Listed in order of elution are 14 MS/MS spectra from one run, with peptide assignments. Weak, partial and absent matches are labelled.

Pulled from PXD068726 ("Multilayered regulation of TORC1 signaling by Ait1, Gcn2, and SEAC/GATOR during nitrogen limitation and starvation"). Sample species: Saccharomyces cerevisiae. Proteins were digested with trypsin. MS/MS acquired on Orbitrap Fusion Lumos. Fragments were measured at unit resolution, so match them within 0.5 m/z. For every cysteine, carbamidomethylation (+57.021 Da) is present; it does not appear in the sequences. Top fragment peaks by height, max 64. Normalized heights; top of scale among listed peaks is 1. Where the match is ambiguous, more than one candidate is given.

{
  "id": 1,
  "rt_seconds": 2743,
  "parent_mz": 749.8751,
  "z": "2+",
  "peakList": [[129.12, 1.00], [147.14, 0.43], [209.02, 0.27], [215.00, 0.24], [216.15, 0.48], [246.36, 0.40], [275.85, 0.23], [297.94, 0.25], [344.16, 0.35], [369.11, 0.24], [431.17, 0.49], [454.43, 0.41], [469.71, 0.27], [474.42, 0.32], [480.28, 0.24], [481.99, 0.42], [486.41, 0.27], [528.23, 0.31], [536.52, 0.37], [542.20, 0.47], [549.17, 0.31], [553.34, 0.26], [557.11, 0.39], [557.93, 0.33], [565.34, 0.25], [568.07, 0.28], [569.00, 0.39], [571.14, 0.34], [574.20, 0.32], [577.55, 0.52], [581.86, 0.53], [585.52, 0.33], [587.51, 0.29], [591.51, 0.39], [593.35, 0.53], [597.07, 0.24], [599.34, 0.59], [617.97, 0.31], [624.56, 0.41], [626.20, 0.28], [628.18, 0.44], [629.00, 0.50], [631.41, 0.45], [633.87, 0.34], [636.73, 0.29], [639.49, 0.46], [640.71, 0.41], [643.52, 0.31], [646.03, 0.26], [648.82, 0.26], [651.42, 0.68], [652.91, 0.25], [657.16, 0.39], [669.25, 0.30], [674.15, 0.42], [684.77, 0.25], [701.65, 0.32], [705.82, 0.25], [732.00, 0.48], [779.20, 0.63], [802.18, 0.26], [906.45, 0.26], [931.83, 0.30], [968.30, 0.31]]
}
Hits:
* SKQDAS(ph)PKPYAVK (0.98)
Precursor mass error: +8.5 ppm
Bonds covered: 6 of 12
Annotation:
y1	147.14
y2	246.36
y4	480.28
y5	577.55
b2	216.15
b3	344.16
y1-18	129.12
b6-98	599.34
b12-98^2+	628.18

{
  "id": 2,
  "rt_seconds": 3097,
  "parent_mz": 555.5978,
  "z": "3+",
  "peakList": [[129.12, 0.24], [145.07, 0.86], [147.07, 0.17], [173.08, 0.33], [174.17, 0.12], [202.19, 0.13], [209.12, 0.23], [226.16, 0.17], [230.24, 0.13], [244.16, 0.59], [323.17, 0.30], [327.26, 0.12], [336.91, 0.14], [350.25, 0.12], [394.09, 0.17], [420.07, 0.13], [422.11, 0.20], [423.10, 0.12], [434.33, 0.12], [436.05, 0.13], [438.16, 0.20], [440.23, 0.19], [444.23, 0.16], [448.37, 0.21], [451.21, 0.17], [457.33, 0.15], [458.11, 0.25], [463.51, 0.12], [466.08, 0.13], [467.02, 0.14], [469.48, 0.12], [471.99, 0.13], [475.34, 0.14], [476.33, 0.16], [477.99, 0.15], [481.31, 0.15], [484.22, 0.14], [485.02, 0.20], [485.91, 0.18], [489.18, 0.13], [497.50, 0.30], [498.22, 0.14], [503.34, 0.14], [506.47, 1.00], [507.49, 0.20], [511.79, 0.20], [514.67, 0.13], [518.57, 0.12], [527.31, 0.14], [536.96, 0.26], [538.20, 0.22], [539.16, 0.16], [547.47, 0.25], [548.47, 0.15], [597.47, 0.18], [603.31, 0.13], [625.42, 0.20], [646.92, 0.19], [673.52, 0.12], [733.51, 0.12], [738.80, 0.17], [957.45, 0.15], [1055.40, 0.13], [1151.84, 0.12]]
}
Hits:
* TANSVHSNTQSLT(ph)PK (0.85)
* TANSVHSNT(ph)QSLTPK (0.05)
These differ only in where the modification sits.
Precursor mass error: +8.9 ppm
Bonds covered: 6 of 14
Annotation, assuming the first:
y1	147.07
y2	244.16
y5	625.42
y8^2+	485.02
y9	1055.40
b2	173.08
y1-18	129.12
y2-18	226.16
y3-98	327.26
y4-98	440.23
y5-98	527.31
y9-98	957.45
y14-98^2+	733.51
a2	145.07

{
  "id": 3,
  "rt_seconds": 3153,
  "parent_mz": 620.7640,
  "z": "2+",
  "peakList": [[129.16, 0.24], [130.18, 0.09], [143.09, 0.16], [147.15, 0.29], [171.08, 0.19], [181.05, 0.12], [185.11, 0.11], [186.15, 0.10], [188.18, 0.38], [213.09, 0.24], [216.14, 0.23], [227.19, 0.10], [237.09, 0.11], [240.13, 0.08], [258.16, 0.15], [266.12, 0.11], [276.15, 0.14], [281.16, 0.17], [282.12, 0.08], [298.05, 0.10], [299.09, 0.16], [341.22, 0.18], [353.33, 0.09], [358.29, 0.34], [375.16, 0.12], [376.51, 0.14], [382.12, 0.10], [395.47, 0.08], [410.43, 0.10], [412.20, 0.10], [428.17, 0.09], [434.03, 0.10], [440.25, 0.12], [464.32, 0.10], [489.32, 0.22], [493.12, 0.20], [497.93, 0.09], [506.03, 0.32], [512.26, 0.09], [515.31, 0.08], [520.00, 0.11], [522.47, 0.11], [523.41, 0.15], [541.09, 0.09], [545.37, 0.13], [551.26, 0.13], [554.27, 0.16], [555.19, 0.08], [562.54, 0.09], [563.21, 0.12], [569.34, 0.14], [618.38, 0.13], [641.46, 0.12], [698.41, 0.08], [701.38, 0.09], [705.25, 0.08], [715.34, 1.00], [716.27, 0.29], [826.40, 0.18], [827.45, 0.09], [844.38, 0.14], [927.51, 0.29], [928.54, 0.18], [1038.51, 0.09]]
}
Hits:
* NTT(ph)EPENVEK (0.95)
* NT(ph)TEPENVEK (0.05)
These differ only in where the modification sits.
Precursor mass error: +9.2 ppm
Bonds covered: 8 of 9
Annotation, assuming the first:
y1	147.15
y2	276.15
y3	375.16
y4	489.32
y5	618.38
y6	715.34
y6^2+	358.29
y7	844.38
b2	216.14
y1-18	129.16
y2-18	258.16
y6-17	698.41
y7-18	826.40
y8-98	927.51
b3-98	299.09
b4-98	428.17
a2	188.18
y6 iso1	716.27
y8-98 iso1	928.54

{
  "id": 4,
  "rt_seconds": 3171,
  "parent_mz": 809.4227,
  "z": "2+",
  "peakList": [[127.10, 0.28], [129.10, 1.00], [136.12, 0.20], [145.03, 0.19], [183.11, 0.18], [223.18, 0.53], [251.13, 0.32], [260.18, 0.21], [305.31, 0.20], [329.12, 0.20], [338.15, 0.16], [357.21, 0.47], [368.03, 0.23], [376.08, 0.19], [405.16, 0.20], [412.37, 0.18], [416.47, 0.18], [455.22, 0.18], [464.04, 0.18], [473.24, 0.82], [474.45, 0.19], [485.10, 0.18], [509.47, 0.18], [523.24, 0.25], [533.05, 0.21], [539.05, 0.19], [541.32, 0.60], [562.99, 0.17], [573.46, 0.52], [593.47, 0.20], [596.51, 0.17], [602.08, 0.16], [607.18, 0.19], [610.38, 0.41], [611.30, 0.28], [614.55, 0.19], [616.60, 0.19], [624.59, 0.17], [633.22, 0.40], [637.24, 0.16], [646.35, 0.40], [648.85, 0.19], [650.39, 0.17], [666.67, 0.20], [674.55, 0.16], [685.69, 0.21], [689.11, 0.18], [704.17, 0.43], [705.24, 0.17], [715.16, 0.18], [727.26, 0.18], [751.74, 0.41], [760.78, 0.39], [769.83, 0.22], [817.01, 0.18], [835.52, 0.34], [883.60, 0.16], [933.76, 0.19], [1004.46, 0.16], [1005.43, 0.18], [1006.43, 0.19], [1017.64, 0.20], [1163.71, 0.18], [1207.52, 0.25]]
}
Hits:
* EVKQEAPKS(ph)PSPLK (0.98)
Precursor mass error: +8.3 ppm
Bonds covered: 3 of 13
Annotation:
y2	260.18
y5	541.32
y9	1004.46
y1-18	129.10
y6-98	610.38
y8-98	835.52
y12-98^2+	646.35
a3	329.12
y3 or b3	357.21
y11-98 or b11-98	1163.71
precursor-98^2+	760.78

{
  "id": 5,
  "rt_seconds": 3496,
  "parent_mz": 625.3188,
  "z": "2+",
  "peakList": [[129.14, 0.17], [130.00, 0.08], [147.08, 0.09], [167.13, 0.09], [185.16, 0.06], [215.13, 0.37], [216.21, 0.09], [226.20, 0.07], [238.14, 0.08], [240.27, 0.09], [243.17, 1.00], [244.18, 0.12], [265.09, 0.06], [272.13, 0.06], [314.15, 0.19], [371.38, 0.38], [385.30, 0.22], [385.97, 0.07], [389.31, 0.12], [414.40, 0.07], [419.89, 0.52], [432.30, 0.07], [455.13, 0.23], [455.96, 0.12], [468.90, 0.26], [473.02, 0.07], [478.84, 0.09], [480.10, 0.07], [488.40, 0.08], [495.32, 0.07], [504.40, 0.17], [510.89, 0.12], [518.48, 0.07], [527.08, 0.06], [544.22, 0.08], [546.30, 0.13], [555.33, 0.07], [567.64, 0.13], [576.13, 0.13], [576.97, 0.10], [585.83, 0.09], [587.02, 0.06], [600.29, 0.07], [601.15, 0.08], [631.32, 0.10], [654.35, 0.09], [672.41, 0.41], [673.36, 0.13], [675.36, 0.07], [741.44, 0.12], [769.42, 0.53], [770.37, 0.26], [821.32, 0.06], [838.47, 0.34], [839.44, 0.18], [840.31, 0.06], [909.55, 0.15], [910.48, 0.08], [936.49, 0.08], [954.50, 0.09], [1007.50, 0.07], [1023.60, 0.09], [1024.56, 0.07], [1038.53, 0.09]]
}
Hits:
* IEAPS(ph)PSVNKK (0.98)
Precursor mass error: +9.2 ppm
Bonds covered: 8 of 10
Annotation:
y1	147.08
y3	389.31
y4	488.40
y6	672.41
y7	839.44
y8	936.49
y8^2+	468.90
y9	1007.50
y9^2+	504.40
b2	243.17
b3	314.15
b6	675.36
y1-18	129.14
y7-98	741.44
y8-98	838.47
y8-98^2+	419.89
y9-98	909.55
y9-18^2+	495.32
y10-98	1038.53
a2	215.13
y7-98^2+ or y3-18	371.38
y6 iso1	673.36
y7 iso1	840.31
y9-98 iso1	910.48

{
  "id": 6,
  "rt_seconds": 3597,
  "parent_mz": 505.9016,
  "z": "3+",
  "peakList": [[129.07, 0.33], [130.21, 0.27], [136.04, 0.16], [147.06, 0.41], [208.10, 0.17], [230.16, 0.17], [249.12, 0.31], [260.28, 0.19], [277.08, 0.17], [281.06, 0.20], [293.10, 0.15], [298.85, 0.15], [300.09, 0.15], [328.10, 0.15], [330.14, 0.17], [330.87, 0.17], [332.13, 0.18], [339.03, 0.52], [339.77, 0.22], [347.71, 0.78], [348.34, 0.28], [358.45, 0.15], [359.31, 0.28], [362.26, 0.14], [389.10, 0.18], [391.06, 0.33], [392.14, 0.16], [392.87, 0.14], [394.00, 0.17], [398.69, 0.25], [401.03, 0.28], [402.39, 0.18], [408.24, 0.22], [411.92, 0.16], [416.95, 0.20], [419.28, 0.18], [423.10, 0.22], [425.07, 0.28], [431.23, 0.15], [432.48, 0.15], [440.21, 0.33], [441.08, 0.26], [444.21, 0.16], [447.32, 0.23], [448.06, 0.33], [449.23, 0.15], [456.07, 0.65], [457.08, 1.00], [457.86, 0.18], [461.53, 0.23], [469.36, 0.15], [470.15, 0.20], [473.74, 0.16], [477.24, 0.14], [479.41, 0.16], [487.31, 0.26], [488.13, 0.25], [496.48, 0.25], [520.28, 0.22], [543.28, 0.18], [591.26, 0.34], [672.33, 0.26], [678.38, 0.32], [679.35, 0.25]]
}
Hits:
* KTQESS(ph)PSAEMIK (0.70)
* KTQES(ph)SPSAEMIK (0.25)
These differ only in where the modification sits.
Annotation, assuming the first:
y1	147.06
y2	260.28
y3	391.06
y4	520.28
y5	591.26
y6	678.38
y6^2+	339.77
b2	230.16
b4	487.31
y1-18	129.07
a3	330.14

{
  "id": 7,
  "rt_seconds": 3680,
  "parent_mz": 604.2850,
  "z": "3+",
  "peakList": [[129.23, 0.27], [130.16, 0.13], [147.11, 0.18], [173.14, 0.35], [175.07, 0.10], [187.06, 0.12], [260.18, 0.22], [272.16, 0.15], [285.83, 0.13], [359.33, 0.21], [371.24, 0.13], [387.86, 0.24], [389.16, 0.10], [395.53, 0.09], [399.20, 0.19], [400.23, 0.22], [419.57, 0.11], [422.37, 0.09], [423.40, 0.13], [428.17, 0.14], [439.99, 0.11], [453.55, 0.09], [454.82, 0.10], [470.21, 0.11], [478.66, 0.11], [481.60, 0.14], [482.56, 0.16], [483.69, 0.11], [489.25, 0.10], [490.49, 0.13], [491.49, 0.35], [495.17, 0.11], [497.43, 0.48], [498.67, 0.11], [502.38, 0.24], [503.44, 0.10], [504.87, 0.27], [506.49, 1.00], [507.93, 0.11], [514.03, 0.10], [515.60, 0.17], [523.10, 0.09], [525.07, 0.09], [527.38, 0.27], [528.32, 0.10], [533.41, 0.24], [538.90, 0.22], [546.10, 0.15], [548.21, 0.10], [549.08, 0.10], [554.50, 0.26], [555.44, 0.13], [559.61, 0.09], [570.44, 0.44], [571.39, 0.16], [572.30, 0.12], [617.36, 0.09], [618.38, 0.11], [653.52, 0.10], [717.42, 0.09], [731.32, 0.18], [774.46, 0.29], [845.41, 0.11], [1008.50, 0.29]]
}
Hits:
* NS(ph)SHSNTGTAGFGLKPR (0.55)
* NSS(ph)HSNTGTAGFGLKPR (0.35)
* NSSHS(ph)NTGTAGFGLKPR (0.05)
These differ only in where the modification sits.
Annotation, assuming the first:
y1	175.07
y2	272.16
y3	400.23
y5	570.44
y5^2+	285.83
y6	717.42
y7	774.46
y8	845.41
y8^2+	423.40
y10^2+	502.38
y13^2+	653.52
b5-98	495.17
b10-98^2+	470.21
y5 iso1	571.39

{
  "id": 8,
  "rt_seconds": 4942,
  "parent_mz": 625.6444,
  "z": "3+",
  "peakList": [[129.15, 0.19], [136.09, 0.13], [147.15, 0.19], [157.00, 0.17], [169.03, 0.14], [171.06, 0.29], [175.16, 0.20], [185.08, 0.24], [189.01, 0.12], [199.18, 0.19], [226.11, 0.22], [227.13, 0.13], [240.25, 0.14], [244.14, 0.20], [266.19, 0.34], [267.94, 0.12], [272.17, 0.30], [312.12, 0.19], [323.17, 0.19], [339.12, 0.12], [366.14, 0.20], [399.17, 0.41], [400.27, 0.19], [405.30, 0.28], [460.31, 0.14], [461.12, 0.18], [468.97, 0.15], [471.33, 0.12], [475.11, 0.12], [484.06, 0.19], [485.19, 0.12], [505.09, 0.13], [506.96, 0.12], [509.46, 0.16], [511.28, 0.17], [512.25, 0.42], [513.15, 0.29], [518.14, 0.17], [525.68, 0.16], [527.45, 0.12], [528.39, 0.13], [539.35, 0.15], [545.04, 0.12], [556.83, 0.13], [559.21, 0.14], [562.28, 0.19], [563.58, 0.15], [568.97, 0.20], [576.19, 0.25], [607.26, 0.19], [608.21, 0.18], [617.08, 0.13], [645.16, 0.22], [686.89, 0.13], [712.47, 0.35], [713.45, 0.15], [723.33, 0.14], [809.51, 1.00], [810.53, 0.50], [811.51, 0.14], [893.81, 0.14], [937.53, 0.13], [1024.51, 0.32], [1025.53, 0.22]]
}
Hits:
* STTPTS(ph)PVSQPSIISHR (0.70)
* STT(ph)PTSPVSQPSIISHR (0.20)
These differ only in where the modification sits.
Annotation, assuming the first:
y1	175.16
y2	312.12
y3	399.17
y4	512.25
y6	712.47
y7	809.51
y7^2+	405.30
y8	937.53
y9	1024.51
y10^2+	562.28
b2	189.01
b2-18	171.06
b3-18	272.17
y6 iso1	713.45
y7 iso1	810.53
y9 iso1	1025.53

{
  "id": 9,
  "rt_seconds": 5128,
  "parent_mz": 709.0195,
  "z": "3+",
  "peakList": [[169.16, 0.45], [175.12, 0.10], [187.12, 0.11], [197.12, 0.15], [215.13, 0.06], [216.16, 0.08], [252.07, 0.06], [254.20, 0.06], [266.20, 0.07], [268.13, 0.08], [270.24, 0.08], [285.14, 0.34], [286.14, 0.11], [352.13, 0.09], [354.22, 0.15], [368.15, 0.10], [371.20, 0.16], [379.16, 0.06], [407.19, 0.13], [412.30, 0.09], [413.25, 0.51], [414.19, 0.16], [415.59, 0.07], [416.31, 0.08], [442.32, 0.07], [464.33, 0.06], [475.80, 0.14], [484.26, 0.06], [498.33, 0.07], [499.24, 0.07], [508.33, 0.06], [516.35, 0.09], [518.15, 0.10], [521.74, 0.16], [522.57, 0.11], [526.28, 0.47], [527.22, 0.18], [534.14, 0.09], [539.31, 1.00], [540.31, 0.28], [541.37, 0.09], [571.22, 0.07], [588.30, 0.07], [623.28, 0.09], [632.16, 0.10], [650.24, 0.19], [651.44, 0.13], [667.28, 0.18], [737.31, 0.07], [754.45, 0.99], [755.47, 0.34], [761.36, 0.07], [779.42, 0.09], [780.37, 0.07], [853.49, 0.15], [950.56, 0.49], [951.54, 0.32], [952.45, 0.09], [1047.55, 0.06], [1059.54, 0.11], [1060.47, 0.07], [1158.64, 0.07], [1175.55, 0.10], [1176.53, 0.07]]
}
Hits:
* FHQIPSS(ph)PSNPVSQPAPVR (0.55)
* FHQIPSSPS(ph)NPVSQPAPVR (0.25)
* FHQIPS(ph)SPSNPVSQPAPVR (0.15)
These differ only in where the modification sits.
Annotation, assuming the first:
y1	175.12
y3	371.20
y4	442.32
y5	539.31
y5^2+	270.24
y6	667.28
y7	754.45
y8	853.49
y9	950.56
y9^2+	475.80
b2	285.14
b3	413.25
b4	526.28
b5	623.28
b10	1175.55
y3-17	354.22
y7-17	737.31
y10-17	1047.55
b4-18	508.33
b7-98	779.42
a4	498.33
b3 iso1	414.19
b4 iso1	527.22
y5 iso1	540.31
y7 iso1	755.47
y9 iso1	951.54
b10 iso1	1176.53

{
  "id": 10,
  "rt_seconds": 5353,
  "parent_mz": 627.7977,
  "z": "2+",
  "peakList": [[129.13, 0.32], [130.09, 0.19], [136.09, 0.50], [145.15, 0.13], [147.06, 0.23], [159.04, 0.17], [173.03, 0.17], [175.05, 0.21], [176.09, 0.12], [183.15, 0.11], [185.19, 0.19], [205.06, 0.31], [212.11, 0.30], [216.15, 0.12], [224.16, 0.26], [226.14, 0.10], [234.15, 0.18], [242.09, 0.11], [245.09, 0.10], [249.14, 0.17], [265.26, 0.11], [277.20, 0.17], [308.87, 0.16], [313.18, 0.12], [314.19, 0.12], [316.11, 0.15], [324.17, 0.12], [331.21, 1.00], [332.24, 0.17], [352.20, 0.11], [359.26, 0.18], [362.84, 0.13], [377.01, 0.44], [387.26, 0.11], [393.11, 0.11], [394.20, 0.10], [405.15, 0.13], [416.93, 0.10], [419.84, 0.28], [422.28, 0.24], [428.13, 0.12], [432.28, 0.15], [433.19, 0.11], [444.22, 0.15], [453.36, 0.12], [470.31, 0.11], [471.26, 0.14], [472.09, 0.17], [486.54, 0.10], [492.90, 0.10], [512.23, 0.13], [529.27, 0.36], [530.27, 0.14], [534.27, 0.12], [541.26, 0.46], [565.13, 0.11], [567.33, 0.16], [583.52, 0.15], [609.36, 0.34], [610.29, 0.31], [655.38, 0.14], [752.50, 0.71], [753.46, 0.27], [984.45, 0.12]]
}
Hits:
* ATS(ph)YPNPLPSK (0.98)
Precursor mass error: +9.2 ppm
Bonds covered: 8 of 10
Annotation:
y1	147.06
y2	234.15
y3	331.21
y4	444.22
y5	541.26
y6	655.38
y7	752.50
y7^2+	377.01
b2	173.03
y1-18	129.13
y2-18	216.15
y3-18	313.18
y3-17	314.19
y9-98	984.45
b3-98	242.09
b4-98	405.15
a2	145.15
immonium Y	136.09
y7 iso1	753.46

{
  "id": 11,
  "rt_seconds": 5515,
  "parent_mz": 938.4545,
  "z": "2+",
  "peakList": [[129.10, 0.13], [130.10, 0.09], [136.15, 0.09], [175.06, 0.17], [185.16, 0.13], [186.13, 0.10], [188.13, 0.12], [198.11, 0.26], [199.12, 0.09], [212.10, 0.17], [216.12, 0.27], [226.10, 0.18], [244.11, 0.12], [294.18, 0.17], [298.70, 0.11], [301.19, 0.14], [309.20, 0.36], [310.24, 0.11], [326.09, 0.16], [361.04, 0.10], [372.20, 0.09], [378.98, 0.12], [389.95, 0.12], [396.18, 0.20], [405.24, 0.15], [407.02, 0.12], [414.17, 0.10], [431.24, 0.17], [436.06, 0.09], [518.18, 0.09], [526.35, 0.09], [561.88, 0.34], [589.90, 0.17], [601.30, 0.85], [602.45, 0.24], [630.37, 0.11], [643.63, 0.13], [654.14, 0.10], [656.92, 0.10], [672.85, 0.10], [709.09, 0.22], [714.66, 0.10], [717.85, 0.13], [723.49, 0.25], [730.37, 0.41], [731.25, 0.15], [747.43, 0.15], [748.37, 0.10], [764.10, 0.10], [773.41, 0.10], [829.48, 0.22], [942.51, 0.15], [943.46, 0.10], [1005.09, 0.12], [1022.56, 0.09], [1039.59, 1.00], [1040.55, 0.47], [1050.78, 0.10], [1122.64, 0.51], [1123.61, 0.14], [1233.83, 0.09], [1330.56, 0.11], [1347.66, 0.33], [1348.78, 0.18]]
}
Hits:
* NTQSPQT(ph)PLVEPVTER (0.99)
Precursor mass error: +9.0 ppm
Bonds covered: 9 of 15
Annotation:
y1	175.06
y3	405.24
y5	601.30
y6	730.37
y7	829.48
y8	942.51
y9	1039.59
y12^2+	723.49
b2	216.12
b4	431.24
y9-17	1022.56
y10-98	1122.64
y10-98^2+	561.88
y12-98	1347.66
b2-18	198.11
b3-18	326.09
b4-17	414.17
a2	188.13
y5 iso1	602.45
y6 iso1	731.25
y8 iso1	943.46
y9 iso1	1040.55
y10-98 iso1	1123.61

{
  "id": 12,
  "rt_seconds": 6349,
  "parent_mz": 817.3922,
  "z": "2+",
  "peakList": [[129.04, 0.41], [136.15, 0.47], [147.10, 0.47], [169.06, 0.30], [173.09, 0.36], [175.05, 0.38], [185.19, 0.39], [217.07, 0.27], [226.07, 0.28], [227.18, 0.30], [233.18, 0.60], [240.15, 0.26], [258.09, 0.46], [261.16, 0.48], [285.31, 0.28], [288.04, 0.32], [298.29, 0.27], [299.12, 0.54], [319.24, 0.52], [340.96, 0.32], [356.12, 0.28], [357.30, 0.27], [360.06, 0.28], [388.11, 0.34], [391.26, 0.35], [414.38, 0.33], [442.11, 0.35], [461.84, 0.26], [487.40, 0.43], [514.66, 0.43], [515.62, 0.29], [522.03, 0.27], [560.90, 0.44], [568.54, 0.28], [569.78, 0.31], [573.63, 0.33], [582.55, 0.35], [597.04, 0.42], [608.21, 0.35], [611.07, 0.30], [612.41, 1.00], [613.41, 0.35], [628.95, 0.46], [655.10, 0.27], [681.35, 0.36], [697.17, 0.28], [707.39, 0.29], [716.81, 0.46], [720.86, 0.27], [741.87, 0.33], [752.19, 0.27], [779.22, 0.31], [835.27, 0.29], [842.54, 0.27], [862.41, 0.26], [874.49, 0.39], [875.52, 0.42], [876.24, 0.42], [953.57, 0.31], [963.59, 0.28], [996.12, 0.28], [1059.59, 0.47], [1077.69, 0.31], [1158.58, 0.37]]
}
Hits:
* NGFGTPSPPS(ph)PPGITK (0.90)
* NGFGTPS(ph)PPSPPGITK (0.05)
These differ only in where the modification sits.
Precursor mass error: +9.2 ppm
Bonds covered: 6 of 15
Annotation, assuming the first:
y1	147.10
y6	612.41
y7	779.22
y8	876.24
y9^2+	487.40
b3	319.24
y1-18	129.04
y7-98	681.35
y9-98	875.52
y10-18^2+	522.03
y11-98	1059.59
y6 iso1	613.41

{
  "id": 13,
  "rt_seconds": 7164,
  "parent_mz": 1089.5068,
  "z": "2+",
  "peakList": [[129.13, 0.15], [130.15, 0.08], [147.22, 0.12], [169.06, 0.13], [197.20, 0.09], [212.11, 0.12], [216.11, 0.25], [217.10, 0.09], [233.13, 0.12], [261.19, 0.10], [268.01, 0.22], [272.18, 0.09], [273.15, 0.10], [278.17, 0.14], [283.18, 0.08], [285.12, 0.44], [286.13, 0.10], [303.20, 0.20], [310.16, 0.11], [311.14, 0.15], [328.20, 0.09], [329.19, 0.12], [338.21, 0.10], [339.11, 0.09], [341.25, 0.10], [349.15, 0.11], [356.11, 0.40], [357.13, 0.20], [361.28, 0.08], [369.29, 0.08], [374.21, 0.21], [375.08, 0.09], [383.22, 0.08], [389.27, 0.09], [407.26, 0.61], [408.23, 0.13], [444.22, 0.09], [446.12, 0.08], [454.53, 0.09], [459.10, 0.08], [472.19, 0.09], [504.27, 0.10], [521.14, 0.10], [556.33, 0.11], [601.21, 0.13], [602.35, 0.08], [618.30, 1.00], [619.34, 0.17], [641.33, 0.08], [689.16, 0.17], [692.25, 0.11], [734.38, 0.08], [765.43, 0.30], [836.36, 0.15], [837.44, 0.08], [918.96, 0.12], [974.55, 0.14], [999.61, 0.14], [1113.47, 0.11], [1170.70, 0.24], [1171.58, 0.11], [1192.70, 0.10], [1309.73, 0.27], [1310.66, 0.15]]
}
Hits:
* TNSAISQS(ph)PVNYAFPNPYK (0.85)
* TNSAIS(ph)QSPVNYAFPNPYK (0.10)
These differ only in where the modification sits.
Precursor mass error: +7.3 ppm
Bonds covered: 12 of 18
Annotation, assuming the first:
y1	147.22
y2	310.16
y3	407.26
y5	618.30
y6	765.43
y7	836.36
y8	999.61
y9	1113.47
y11	1309.73
b2	216.11
b3	303.20
b4	374.21
y1-18	129.13
y3-18	389.27
y4-17	504.27
b3-18	285.12
b4-18	356.11
b6-18	556.33
y3 iso1	408.23
y5 iso1	619.34
y7 iso1	837.44
y11 iso1	1310.66

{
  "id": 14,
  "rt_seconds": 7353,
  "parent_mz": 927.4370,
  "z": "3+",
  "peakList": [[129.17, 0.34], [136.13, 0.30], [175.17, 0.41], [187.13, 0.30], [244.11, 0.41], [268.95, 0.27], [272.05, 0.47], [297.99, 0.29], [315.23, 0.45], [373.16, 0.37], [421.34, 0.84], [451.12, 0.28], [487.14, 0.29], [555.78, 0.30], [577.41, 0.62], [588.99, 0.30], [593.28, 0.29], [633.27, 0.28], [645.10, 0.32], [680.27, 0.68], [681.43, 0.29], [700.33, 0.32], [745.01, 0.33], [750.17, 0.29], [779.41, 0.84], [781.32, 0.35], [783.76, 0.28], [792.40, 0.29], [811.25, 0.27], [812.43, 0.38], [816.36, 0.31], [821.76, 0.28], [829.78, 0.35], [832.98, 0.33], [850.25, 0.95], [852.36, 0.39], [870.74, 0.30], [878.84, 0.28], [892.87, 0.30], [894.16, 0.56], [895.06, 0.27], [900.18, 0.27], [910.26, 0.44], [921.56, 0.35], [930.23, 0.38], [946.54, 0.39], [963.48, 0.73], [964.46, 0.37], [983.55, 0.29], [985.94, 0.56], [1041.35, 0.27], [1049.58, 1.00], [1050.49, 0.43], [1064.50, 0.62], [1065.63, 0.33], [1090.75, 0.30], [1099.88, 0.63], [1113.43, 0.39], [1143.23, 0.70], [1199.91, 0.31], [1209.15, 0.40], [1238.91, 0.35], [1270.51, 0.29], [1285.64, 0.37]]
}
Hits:
* LGNNSVES(ph)LRECNYTLAVSGDVFR (0.70)
* LGNNS(ph)VESLRECNYTLAVSGDVFR (0.25)
These differ only in where the modification sits.
Annotation, assuming the first:
y1	175.17
y3	421.34
y4^2+	268.95
y5	593.28
y6	680.27
y7	779.41
y8	850.25
y9	963.48
y10	1064.50
y14^2+	816.36
y15^2+	894.16
y21^3+	832.98
y22^3+	870.74
y18-98^2+	1049.58
precursor-18^3+	921.56
immonium Y	136.13
y6 iso1	681.43
y9 iso1	964.46
y10 iso1	1065.63